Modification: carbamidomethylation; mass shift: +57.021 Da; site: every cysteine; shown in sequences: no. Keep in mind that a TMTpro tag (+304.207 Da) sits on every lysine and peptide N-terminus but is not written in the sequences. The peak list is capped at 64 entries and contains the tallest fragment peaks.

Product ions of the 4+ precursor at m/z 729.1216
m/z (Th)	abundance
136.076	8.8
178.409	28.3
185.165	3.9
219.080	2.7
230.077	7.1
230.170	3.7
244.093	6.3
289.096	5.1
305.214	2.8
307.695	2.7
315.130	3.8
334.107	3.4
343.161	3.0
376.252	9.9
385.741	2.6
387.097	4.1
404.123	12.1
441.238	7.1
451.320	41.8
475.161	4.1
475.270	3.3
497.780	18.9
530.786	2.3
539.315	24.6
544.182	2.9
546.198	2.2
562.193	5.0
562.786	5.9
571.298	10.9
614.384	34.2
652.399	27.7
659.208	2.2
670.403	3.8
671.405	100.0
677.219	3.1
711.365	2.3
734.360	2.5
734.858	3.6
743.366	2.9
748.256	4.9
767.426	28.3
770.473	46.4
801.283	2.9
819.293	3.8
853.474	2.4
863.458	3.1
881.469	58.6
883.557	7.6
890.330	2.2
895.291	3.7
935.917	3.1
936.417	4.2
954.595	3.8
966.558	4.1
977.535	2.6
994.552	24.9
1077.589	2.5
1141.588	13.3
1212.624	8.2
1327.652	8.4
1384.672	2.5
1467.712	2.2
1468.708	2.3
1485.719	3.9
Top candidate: AYIDNLM[Oxidation]ADGTCQDAAIVGYK
Match probability: 99%
Modified residues: oxidation on M7
Calculated monoisotopic mass: 2912.4545 Da
Precursor error: +0.9 ppm
Species: Homo sapiens
Measured neutral mass: 2912.457 Da
Termini: one end was not made by the enzyme
Fragment assignments:
- y1, 451.320
- y2, 614.384
- y2^2, 307.695
- y3, 671.405
- y4, 770.473
- y4^2, 385.741
- y5, 883.557
- y6, 954.595
- b1, 376.252
- b2, 539.315
- b3, 652.399
- b4, 767.426
- b5, 881.469
- b6, 994.552
- b7, 1141.588
- b8, 1212.624
- b9, 1327.652
- b10, 1384.672
- b11, 1485.719
- b5-H2O, 863.458
- b6-NH3, 977.535
- b7-CH4SO, 1077.589
- b11-H2O, 1467.712
- b11-NH3, 1468.708
- a5, 853.474
- a6, 966.558
- int. M[Oxidation]A, 219.080
- int. DN, 230.077
- int. QD, 244.093
- int. CQ, 289.096
- int. QDA, 315.130
- int. M[Oxidation]AD, 334.107
- int. IDN, 343.161
- int. CQD, 404.123
- int. CQDA, 475.161
- immonium Y, 136.076
- intact tag, 305.214

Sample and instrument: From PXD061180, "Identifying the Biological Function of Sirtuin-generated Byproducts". The sample originates from Homo sapiens. Recorded for this sample: strain: HCT116; material: cell lysate; extract: soluble fraction after 48-58 °C heat gradient; multiplexed treatments: water control, O-acetyl-ADP-ribose, ADP-ribose, nicotinamide, NAD, AMP (1 mM each). The proteins had been digested by trypsin. Tandem mass spectra were obtained on Orbitrap Fusion Lumos by means of HCD fragmentation.